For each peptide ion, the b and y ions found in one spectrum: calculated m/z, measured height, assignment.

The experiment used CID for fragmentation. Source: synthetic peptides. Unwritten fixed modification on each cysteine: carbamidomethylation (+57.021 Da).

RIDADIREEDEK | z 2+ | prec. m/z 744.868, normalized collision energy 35
[
270.19   11 (b2)
276.16   71 (y2)
342.69   12 (b6++)
385.22   48 (b3)
391.18   24 (y3)
403.19   19 (y6++)
420.74   6 (b7++)
456.26   12 (b4)
459.73   18 (y7++)
485.26   13 (b8++)
517.24   4 (y8++)
520.22   34 (y4)
549.78   6 (b9++)
571.28   42 (b5)
607.29   63 (b10++)
610.28   7 (y10++)
649.27   92 (y5)
666.82   33 (y11++)
671.82   27 (b11++)
684.37   77 (b6)
805.37   5 (y6)
840.47   17 (b7)
918.45   18 (y7)
969.51   26 (b8)
1033.48   2 (y8)
1098.55   18 (b9)
1104.52   50 (y9)
1213.58   100 (b10)
1342.62   14 (b11)
]

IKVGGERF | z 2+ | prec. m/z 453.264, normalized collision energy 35
[
166.09   1 (y1)
242.19   24 (b2)
322.19   2 (y2)
341.25   12 (b3)
370.72   7 (b7++)
396.72   27 (y7++)
398.28   2 (b4)
508.25   4 (y4)
565.27   35 (y5)
664.34   100 (y6)
]

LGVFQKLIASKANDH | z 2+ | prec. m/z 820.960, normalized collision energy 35
[
270.18   5 (b3)
385.15   2 (y3)
393.75   2 (b7++)
417.25   5 (b4)
428.22   2 (y8++)
456.18   16 (y4)
484.76   2 (y9++)
545.31   12 (b5)
548.81   2 (y10++)
584.28   16 (y5)
612.84   2 (y11++)
628.89   7 (b12++)
671.31   30 (y6)
673.40   19 (b6)
685.91   21 (b13++)
735.91   14 (y13++)
742.35   65 (y7)
743.42   100 (b14++)
764.42   28 (y14++)
786.49   44 (b7)
855.43   42 (y8)
899.57   47 (b8)
968.52   37 (y9)
970.61   30 (b9)
1057.64   14 (b10)
1096.61   23 (y10)
1185.74   14 (b11)
1224.67   7 (y11)
1256.77   9 (b12)
1370.82   7 (b13)
1371.74   7 (y12)
1485.84   70 (b14)
]

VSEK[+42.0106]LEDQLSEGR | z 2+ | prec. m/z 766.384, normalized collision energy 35
[
232.14   14 (y2)
316.15   1 (b3)
361.18   23 (y3)
448.22   76 (y4)
486.26   17 (b4)
561.30   32 (y5)
599.34   27 (b5)
608.81   13 (y10++)
673.33   25 (y11++)
689.36   27 (y6)
716.85   11 (y12++)
728.38   21 (b6)
804.38   68 (y7)
843.41   18 (b7)
933.43   100 (y8)
971.47   17 (b8)
1046.51   64 (y9)
1084.55   50 (b9)
1171.58   15 (b10)
1216.62   14 (y10)
1300.63   18 (b11)
1345.66   2 (y11)
1357.65   4 (b12)
]